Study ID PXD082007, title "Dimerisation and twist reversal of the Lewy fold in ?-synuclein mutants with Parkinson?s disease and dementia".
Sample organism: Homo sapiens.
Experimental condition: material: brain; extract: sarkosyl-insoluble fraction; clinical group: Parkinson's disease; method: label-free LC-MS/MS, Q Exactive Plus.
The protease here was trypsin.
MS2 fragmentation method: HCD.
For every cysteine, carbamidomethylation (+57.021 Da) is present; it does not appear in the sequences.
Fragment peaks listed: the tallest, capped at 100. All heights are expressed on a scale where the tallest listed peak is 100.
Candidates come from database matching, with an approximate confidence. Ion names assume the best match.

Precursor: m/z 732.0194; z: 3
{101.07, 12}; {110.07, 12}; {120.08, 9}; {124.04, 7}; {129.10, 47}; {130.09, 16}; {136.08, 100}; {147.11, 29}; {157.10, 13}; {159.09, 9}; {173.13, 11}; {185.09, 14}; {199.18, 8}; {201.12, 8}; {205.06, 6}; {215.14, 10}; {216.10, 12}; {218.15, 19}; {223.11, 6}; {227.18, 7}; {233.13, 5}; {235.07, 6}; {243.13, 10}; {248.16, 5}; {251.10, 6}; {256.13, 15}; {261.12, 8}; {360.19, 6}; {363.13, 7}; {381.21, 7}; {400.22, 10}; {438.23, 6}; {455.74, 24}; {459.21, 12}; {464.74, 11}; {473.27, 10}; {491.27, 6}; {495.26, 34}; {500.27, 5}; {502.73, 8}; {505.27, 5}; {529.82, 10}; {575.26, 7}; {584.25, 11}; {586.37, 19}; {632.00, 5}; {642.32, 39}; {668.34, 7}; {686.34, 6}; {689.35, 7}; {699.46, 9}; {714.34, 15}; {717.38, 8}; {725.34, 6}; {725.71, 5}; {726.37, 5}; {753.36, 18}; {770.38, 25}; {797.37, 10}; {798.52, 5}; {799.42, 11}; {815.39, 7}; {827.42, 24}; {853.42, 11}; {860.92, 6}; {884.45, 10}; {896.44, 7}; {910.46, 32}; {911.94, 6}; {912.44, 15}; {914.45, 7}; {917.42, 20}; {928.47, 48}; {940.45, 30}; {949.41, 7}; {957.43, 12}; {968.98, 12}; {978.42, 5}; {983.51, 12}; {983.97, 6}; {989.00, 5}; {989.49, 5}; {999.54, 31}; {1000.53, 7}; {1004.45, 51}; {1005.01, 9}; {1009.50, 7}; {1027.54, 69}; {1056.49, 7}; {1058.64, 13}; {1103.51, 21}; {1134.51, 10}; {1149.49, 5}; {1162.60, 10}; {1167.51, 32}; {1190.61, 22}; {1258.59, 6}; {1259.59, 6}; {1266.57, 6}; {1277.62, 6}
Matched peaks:
136.08	immonium Y
1027.54	b9
1004.45	y9
928.47	b8
129.10	y1-H2O
642.32	y6
495.26	y5
910.46	b8-H2O
1167.51	y10
999.54	a9
940.45	y9-CH4SO
147.11	y1
770.38	y7
455.74	b8-H2O 2+
827.42	b7
1190.61	b10
1103.51	y10-CH4SO
917.42	y8
218.15	y2
753.36	y7-NH3
130.09	y1-NH3
256.13	b4-NH3 2+
714.34	b6
459.21	y8 2+
101.07	immonium Q
464.74	b8 2+
584.25	y10 2+
853.42	y8-CH4SO
1162.60	a10
215.14	a2
243.13	b2
120.08	immonium F
201.12	y2-NH3
502.73	y9 2+
575.26	y10-H2O 2+
381.21	y3
363.13	internal SM[Oxidation]Q
235.07	internal SM[Oxidation]
438.23	y4
686.34	a6
251.10	internal YS
911.94	y16 2+
223.11	internal YS-CO
505.27	b9-H2O 2+
1149.49	y10-H2O
Match: IEEREGITVYSM[Oxidation]QFGGYAK
Posterior probability: 99%
Not ruled out: none
PTMs: oxidation on M12
Elemental formula: C97H148N24O32S
Monoisotopic mass: 2193.0412 Da
Explained intensity: 67%
Bonds covered: 15 of 18
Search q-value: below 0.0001
Source protein: Heme-binding protein 1 (HEBP1, Q9NRV9)